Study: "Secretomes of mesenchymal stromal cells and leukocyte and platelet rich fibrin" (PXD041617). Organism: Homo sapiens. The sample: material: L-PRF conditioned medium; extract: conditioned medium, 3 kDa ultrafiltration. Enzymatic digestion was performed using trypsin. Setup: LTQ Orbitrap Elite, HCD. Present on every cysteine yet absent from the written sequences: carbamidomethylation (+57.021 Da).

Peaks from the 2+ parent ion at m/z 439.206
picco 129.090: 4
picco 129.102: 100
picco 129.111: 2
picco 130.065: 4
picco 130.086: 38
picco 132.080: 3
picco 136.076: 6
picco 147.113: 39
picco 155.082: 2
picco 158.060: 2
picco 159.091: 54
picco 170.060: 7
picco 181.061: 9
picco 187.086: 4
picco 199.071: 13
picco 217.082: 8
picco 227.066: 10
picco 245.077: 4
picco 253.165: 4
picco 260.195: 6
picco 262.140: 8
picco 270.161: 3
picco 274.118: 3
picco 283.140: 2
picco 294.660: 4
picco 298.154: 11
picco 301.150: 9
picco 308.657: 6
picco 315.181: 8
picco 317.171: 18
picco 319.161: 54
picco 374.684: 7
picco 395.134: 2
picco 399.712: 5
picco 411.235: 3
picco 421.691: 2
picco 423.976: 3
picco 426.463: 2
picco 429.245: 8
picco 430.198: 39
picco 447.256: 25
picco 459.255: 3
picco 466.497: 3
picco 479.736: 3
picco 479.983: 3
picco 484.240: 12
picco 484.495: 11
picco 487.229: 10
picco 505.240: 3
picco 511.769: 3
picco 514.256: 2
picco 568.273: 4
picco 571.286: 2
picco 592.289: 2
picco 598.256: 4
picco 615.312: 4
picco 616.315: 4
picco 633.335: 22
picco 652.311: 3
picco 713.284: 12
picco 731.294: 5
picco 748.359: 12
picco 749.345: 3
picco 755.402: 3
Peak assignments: y1 147.113, y2 262.140, y3 319.161, y4 447.256, y5 633.335, y5^2 317.171, y6 748.359, y6^2 374.684, b2 245.077, b6 731.294, y1-H2O 129.102, y1-NH3 130.086, y3-H2O 301.150, y4-H2O 429.245, y5-NH3 616.315, y5-NH3^2 308.657, b2-H2O 227.066, b5-H2O 598.256, b6-H2O 713.284, a2 217.082, p-H2O^2 430.198, internal-WK 315.181, internal-DWKG 487.229, imm W 159.091
Best hit: EDWKGDK
Estimated confidence: 0.99
Modified residues: none; Formula: C38H56N10O14; Monoisotopic mass: 876.3977 Da; Backbone bonds with an ion: 6 of 6; Source protein: Fibrinogen beta chain (FGB, P02675); Protein positions: 345-351; Observed mass: 876.397 Da; Order not fixed by the main ion series: none